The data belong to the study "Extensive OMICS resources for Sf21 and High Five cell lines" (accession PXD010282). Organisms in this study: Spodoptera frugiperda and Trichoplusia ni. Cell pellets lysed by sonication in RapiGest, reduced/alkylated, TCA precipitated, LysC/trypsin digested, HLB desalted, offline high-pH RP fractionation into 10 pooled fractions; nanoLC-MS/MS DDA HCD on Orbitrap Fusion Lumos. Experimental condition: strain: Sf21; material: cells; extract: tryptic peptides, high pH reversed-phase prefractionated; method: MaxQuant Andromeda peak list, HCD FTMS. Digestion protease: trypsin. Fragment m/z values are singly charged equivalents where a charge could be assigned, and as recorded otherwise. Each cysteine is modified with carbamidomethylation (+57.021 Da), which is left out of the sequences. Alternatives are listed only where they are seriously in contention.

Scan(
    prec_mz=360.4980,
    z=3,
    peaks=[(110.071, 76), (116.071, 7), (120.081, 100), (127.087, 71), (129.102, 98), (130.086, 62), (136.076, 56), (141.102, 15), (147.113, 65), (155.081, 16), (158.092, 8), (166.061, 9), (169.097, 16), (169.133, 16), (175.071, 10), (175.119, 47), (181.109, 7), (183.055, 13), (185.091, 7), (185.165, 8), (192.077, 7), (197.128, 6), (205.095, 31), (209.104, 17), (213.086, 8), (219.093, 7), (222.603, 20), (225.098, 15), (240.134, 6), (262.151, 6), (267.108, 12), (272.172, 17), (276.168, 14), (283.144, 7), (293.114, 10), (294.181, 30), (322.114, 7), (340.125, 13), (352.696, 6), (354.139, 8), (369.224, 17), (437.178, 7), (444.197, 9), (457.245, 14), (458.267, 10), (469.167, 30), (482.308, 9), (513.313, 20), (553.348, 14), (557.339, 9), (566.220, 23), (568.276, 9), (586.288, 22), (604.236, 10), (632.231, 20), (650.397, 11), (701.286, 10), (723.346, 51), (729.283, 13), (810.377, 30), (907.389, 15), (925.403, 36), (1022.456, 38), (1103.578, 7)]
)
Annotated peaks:
110.071 imm H
120.081 imm F
127.087 a2
129.102 y1-18
130.086 y1-17
136.076 imm Y
147.113 y1
155.081 b2
185.091 internal-PD-28
213.086 internal-PD
225.098 internal-SH
267.108 internal-HE
276.168 y2-18
293.114 internal-EY
294.181 y2
322.114 internal-DSH-18
340.125 internal-DSH
354.139 internal-SHE
437.178 internal-PDSH
457.245 y3
469.167 internal-DSHE
566.220 internal-PDSHE
568.276 y4-18
586.288 y4
723.346 y5
729.283 internal-PDSHEY
810.377 y6
907.389 y7-18
925.403 y7
1022.456 y8
Peptide candidates:
- GPDSHEYFK (0.99)
Mods: none; Theoretical neutral mass: 1078.4720 Da; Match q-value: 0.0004; Neutral mass: 1078.472 Da; Order taken from the database: none